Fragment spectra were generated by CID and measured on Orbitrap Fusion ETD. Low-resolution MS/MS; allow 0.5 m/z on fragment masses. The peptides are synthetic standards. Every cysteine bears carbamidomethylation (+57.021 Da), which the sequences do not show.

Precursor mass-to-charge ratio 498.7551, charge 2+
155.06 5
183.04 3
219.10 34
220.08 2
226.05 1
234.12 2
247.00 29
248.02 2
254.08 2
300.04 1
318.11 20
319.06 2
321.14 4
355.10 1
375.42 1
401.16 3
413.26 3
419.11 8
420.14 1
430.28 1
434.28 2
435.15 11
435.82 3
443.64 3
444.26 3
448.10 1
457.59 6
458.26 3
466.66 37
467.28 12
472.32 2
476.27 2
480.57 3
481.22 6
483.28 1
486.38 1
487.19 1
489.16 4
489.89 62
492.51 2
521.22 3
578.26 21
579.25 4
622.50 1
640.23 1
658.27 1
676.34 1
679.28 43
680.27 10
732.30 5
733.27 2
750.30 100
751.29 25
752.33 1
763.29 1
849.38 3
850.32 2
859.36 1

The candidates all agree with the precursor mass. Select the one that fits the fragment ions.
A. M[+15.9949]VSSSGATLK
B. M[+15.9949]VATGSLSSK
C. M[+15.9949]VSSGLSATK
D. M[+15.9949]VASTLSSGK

Chosen: B (M[+15.9949]VATGSLSSK). Matched b and y ions by option: 6 for A, 15 for B, 7 for C and 7 for D.

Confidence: 99%
Peaks accounted for:
ion	m/z
a2	219.10
b2	247.00
b3	318.11
y3	321.14
b4-H2O	401.16
b4	419.11
b4 isotope	420.14
y4	434.28
b5-H2O	458.26
parent-H2O 2+	489.89
y5	521.22
y6	578.26
y6 isotope	579.25
y7	679.28
y7 isotope	680.27
y8-H2O	732.30
y8	750.30
y8 isotope	751.29
y9	849.38